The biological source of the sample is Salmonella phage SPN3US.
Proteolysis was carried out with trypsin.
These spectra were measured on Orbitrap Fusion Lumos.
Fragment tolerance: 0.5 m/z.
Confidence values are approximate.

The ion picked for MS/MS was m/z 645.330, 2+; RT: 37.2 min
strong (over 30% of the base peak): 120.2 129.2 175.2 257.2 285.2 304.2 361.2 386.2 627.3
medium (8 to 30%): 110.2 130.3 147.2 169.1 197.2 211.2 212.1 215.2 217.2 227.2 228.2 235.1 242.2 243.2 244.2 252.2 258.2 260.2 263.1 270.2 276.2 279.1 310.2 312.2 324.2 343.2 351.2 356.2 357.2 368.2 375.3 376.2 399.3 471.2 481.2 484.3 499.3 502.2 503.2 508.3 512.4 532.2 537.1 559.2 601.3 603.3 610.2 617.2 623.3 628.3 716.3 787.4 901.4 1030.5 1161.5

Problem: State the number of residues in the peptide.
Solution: 11 amino acid residues.

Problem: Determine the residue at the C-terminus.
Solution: R, arginine.

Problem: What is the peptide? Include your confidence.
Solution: KMENALAIDER
Reliability: 99%

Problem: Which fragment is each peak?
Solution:
175.2: y1
242.2: b2-H2O
260.2: b2
304.2: y2
361.2: a3
503.2: b4
532.2: y4
603.3: y5
716.3: y6
787.4: y7
901.4: y8
1030.5: y9
1161.5: y10